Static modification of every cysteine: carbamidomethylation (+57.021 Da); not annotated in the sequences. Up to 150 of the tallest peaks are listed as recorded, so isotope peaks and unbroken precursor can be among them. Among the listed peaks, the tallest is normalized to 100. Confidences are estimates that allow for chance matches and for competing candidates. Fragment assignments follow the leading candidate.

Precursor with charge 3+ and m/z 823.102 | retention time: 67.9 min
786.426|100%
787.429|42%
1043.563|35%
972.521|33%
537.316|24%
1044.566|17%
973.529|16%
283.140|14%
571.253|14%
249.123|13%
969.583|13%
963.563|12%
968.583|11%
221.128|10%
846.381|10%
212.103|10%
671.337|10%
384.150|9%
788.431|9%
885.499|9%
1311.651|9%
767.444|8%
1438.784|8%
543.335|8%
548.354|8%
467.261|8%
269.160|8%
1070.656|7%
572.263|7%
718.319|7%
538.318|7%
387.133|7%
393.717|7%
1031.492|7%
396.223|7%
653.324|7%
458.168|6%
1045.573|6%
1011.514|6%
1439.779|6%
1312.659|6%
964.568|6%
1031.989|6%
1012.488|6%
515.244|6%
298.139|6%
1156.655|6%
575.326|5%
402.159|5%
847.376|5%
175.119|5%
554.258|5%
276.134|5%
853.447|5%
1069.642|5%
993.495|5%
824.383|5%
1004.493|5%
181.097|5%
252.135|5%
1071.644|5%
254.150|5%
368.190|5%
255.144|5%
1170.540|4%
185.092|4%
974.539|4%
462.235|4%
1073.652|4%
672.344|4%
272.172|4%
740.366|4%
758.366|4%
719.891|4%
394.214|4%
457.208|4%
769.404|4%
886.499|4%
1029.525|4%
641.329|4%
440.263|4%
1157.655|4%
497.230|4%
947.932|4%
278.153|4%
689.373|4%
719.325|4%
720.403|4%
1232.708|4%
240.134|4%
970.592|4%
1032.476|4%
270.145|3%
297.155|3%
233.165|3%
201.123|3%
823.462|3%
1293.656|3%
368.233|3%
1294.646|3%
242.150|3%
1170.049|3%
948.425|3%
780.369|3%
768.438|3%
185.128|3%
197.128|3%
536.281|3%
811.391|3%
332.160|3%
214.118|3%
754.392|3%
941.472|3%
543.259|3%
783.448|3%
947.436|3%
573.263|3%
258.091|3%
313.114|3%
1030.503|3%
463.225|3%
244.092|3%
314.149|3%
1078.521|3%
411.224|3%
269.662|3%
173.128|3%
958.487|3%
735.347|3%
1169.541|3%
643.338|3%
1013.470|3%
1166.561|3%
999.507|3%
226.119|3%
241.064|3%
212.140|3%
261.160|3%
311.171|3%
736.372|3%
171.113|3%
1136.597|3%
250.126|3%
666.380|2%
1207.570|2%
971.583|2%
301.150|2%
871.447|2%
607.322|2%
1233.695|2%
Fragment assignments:
mz,ion
786.426,y6
787.429,y6 M+1
1043.563,y9
972.521,y8
1044.566,y9 M+1
973.529,y8 M+1
283.140,internal APGG
212.103,internal PN
671.337,b8
384.150,b5-H2O
788.431,y6 M+2
885.499,y7
1311.651,b16
1438.784,y14
467.261,internal PGGAIA
393.717,y6^2
396.223,internal PGGAI
653.324,b8-H2O
1045.573,y9 M+2
1011.514,b12-H2O
1439.779,y14 M+1
1312.659,b16 M+1
515.244,b6
1156.655,y10
575.326,y4
402.159,b5
175.119,y1
554.258,b7-H2O
853.447,b10-H2O
974.539,y8 M+2
672.344,b8 M+1
740.366,b9-H2O
758.366,b9
719.891,y14^2
769.404,y6-NH3
886.499,y7 M+1
1029.525,b12
1157.655,y10 M+1
497.230,b6-H2O
689.373,y5
201.123,internal SI
1293.656,b16-H2O
242.150,internal GAL
185.128,internal AL
197.128,internal VP
313.114,b4-H2O
244.092,internal ADG
173.128,internal SI-CO
958.487,b11
643.338,a8
226.119,internal APG
311.171,internal VPN
171.113,internal LG
871.447,b10
Suggested sequence: SADGALGVSISAPGGAIASVPNWTLR
Confidence: 99%
Modifications: none
Formula: C108H175N31O35
Explained intensity: 52%
Cleavages seen: 15 of 25

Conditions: Material from Homo sapiens was analysed. Sample details: strain: HCA2-hTert; material: primary fibroblasts; genotype: ATG5 knockout; treatment: heavy SILAC labeling (13C6 Arg, 13C6 Lys); time: 4 days of labeling; medium: SILAC MEM with 15% dialyzed FBS; setting: confluent quiescent culture; fraction: 7. Fragmentation | HCD.